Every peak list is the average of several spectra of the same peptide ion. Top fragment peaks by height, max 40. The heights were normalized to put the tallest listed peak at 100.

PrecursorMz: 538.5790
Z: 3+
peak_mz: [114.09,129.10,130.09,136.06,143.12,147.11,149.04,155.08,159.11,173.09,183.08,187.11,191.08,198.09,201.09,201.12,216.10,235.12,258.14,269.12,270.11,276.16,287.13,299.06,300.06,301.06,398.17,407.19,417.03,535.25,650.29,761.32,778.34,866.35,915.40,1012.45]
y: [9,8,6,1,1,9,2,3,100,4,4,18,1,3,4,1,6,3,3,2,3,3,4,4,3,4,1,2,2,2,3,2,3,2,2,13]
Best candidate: SVEASQPHQDQMEK, 0.99
Molecular formula: C65H104N20O26S | Calculated mass: 1612.7151 Da | Share of listed intensity explained: 85% | Bonds covered: 9 of 13
Peak labels: 159.11 -> a(2) | 187.11 -> b(2) | 1012.45 -> y(8) | 147.11 -> y(1) | 129.10 -> y(1)-H2O | 130.09 -> y(1)-NH3 | 216.10 -> internal SQ | 201.09 -> internal EA | 183.08 -> internal EA-H2O | 173.09 -> internal EA-CO | 287.13 -> internal ASQ | 258.14 -> y(2)-H2O | 650.29 -> y(5) | 235.12 -> internal PH | 276.16 -> y(2) | 198.09 -> internal SQ-H2O | 778.34 -> y(6) | 915.40 -> y(7) | 269.12 -> internal ASQ-H2O | 407.19 -> y(3) | 761.32 -> y(6)-NH3 | 535.25 -> y(4)

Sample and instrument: The sample originates from Escherichia coli. Fragmented by HCD.